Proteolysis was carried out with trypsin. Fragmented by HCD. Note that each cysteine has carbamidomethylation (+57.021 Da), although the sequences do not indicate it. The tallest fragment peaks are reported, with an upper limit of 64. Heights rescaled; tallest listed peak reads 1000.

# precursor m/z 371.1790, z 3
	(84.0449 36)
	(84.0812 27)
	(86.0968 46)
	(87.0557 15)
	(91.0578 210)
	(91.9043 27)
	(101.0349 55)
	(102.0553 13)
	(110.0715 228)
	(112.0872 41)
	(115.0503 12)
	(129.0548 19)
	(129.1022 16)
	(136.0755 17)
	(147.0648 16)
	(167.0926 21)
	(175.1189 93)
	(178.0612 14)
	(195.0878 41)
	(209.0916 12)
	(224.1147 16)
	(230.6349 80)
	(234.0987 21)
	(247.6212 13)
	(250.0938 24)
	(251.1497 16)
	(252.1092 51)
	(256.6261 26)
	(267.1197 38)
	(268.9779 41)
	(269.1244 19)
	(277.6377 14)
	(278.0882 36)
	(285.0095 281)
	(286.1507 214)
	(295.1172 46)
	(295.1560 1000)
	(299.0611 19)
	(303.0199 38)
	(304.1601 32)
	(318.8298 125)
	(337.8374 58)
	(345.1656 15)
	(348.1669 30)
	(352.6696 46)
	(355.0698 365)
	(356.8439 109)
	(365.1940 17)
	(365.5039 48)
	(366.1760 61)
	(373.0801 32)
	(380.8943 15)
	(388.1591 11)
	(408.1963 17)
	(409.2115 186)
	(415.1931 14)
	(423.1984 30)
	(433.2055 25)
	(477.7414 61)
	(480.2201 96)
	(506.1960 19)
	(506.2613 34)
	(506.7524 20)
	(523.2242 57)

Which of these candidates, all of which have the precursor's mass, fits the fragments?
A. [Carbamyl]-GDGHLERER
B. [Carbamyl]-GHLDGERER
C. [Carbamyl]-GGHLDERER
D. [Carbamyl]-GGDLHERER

Best fit: C
Matching b and y ions: 7 for A, 7 for B, 11 for C and 8 for D.

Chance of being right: 0.99
Fragment assignments:
* 84.04 = E-H2O immonium
* 86.10 = L/I immonium
* 101.03 = b1
* 102.06 = E immonium
* 110.07 = H immonium
* 112.09 = R-NH3 immonium
* 167.09 = int. GH-CO
* 175.12 = y1
* 195.09 = int. GH
* 230.63 = y3(2+)
* 251.15 = int. HL
* 267.12 = a3
* 286.15 = y2-H2O
* 295.12 = b3
* 295.16 = y4(2+)
* 304.16 = y2
* 318.83 = y7(3+)
* 337.84 = y8(3+)
* 352.67 = y5(2+)
* 365.50 = precursor-NH3(3+)
* 366.18 = int. HLD
* 408.20 = b4
* 409.21 = y6(2+)
* 415.19 = int. ERE
* 423.20 = int. GHLD
* 477.74 = y7(2+)
* 523.22 = b5